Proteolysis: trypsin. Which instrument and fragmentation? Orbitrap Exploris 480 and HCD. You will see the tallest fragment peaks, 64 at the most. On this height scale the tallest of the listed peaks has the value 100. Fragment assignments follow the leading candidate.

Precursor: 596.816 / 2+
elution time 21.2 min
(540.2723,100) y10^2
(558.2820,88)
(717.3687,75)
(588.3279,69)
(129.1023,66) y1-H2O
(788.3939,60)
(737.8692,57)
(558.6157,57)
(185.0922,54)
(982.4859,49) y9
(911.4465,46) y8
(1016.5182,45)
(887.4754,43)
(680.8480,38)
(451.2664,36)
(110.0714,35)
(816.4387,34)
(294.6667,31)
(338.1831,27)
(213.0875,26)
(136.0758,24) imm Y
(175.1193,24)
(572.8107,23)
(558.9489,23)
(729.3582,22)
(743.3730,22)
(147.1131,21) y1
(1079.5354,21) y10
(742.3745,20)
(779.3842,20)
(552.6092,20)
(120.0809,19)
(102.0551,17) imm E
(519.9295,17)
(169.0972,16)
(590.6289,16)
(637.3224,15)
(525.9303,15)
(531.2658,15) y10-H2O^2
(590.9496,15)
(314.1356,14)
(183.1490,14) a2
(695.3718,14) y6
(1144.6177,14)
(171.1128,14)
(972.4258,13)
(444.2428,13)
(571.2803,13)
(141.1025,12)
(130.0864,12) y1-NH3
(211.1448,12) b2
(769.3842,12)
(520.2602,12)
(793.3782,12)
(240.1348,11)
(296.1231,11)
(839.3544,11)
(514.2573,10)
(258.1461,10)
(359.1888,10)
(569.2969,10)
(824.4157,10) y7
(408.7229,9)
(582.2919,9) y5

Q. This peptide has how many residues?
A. The peptide is 11 residues long.

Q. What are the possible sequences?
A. LPASELNYTGK
Posterior probability: 99%

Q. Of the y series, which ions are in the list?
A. y1, y5, y6, y7, y8, y9 and y10.

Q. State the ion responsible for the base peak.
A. The peak at m/z 540.2723 is y10^2: the last 10 residues (PASELNYTGK), charge 2+.

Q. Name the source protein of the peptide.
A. Beta-lactamase (Celly_0476, F0R9I9, Cellulophaga lytica), residues 292 to 302.